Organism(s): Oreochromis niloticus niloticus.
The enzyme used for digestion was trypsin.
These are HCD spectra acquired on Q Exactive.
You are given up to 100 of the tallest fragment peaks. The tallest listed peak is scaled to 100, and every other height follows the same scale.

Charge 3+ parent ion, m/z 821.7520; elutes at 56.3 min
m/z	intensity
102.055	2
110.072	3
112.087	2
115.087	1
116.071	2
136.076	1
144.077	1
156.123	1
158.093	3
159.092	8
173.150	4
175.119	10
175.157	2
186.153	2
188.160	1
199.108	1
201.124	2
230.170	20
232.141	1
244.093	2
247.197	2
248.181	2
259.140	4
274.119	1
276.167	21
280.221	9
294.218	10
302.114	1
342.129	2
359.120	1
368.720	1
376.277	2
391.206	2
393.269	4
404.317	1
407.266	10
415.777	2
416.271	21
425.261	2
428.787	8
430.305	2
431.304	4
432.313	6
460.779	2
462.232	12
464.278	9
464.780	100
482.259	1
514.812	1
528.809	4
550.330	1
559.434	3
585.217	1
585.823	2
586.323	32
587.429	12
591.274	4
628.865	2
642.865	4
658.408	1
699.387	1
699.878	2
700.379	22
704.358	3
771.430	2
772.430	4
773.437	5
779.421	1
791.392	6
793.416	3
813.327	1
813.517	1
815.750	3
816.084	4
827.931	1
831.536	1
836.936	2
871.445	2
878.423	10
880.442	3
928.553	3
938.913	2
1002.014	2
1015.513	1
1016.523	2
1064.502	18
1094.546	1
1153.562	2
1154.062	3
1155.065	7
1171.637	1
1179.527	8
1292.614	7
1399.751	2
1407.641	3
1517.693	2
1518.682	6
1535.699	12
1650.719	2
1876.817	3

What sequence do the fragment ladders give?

The precursor sits at m/z 821.7520 with charge 3+, so the neutral mass is 2462.234 Da.

y series, read from the C-terminus, beginning at water plus a proton (19.018):
y1 175.119: +156.101 = R
y2 276.167: +101.048 = T
y(n) 462.232: +186.065 = a gap, perhaps W, or A + D, or E + G
y(n) 591.274: +129.042 = E
y(n) 704.358: +113.084 = L/I
y(n) 791.392: +87.034 = S
y(n) 878.423: +87.031 = S
y(n) 1064.502: +186.079 = W
y(n) 1179.527: +115.025 = D
y(n) 1292.614: +113.087 = L/I
y(n) 1407.641: +115.027 = D
y(n) 1535.699: +128.058 = Q
y(n) 1650.719: +115.020 = a gap consistent with D
y(n) 1876.817: +226.098 = a gap, perhaps E + P
Intact peptide (MH+) less the final y ion: 586.42 = K(+229.16) with the terminal +229.16

Take a proton (1.007) as the start and read the b series from the N-terminus:
b1 587.429: +586.422 = K(+229.16) with the terminal +229.16
b3 813.517: +226.088 = a gap, perhaps E + P
b4 928.553: +115.036 = a gap consistent with D
b6 1171.637: +243.084 = a gap, perhaps D + Q, or E + N, or G + W
b8 1399.751: +228.114 = a gap, perhaps D + L/I, or E + V

From these steps alone: [+229.1629]-K[+229.1629][gap 226.088][gap 115.036]QDLDWSSLE[gap 186.065]TR. I and L are not distinguished.

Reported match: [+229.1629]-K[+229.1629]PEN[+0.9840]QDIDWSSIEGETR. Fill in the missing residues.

- PE: calculated 226.095, observed 226.088
- N[+0.9840]: calculated 115.027, observed 115.036
- GE: calculated 186.064, observed 186.065
The peptide's calculated mass is 2462.233 Da.

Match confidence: 99%
Interpreted peaks: imm E at 102.055, imm R-NH3 at 112.087, y1-NH3 at 158.093, imm W at 159.092, y1 at 175.119, int. SI at 201.124, cleaved tag at 230.170, int. N[+0.9840]Q at 244.093, y2-NH3 at 259.140, int. WS at 274.119, y2 at 276.167, b1++ at 294.218, int. DW at 302.114, int. PEN[+0.9840] at 342.129, int. N[+0.9840]QD at 359.120, b3++ at 407.266, y4 at 462.232, b4++ at 464.780, b5++ at 528.809, a1 at 559.434, int. PEN[+0.9840]QD at 585.217, b6++ at 586.323, b1 at 587.429, y5 at 591.274, b7++ at 642.865, b8++ at 700.379, y6 at 704.358, y7 at 791.392, b9++ at 793.416, b3 at 813.517, prec-H2O+++ at 815.750, prec-NH3+++ at 816.084, b10-H2O++ at 827.931, b10++ at 836.936, b11-H2O++ at 871.445, y8 at 878.423, b11++ at 880.442, b4 at 928.553, y16++ at 938.913, y9 at 1064.502, b15++ at 1094.546, b6 at 1171.637, y10 at 1179.527, y11 at 1292.614, b8 at 1399.751, y12 at 1407.641, y13-H2O at 1517.693, y13-NH3 at 1518.682, y13 at 1535.699, y14 at 1650.719, y16 at 1876.817